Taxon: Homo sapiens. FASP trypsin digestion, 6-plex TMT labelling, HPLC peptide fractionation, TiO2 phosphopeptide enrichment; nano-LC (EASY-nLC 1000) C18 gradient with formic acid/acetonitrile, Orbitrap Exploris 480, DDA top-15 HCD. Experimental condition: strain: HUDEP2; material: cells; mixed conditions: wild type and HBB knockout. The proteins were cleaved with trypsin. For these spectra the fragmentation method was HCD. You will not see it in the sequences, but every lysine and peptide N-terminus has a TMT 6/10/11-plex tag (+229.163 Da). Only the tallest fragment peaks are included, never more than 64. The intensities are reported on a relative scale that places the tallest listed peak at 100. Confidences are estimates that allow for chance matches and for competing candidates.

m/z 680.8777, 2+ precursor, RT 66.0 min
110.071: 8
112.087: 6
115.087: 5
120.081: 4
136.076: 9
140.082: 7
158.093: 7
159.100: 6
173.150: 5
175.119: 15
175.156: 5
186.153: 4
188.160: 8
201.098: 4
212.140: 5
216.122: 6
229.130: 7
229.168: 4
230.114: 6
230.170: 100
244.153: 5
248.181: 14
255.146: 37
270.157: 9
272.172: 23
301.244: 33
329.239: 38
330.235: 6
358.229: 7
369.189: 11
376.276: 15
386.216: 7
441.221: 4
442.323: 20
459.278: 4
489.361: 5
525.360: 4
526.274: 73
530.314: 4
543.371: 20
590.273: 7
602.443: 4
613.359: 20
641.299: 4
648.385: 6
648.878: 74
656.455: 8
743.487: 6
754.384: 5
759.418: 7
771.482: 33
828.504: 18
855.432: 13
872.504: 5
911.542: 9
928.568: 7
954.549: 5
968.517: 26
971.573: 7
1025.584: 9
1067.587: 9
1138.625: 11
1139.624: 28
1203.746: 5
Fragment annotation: y1 at 175.119, y2 at 272.172, y3 at 386.216, y5 at 590.273, b1 at 329.239, b2 at 442.323, b3 at 543.371, b4 at 656.455, b5 at 771.482, b6 at 828.504, y1-NH3 at 158.093, y2-NH3 at 255.146, y3-NH3 at 369.189, y5-CH4SO at 526.274, y6-CH4SO at 641.299, y7-CH4SO at 754.384, y8-CH4SO at 855.432, y9-CH4SO at 968.517, b3-H2O at 525.360, b7-CH4SO at 911.542, b8-CH4SO at 1025.584, a1 at 301.244, a5 at 743.487, prec-CH4SO(2+) at 648.878, R-NH3 immonium at 112.087, whole tag at 230.170
First choice: VLTLDGM(ox)NPR
Estimated probability: 99%
Modifications: oxidation on M7
Chemical formula: C55[13C]4H102N15[15N]O18S
Calculated monoisotopic mass: 1359.7383 Da
Mass error: +1.9 ppm
Species: Homo sapiens
Another precursor seems to contribute: QTATQLLK, 2+, precursor 680.93. Ions: y1 at 376.276, b2 at 459.278, y2 at 489.361, b3 at 530.314, y3 at 602.443, b5 at 759.418, b6 at 872.504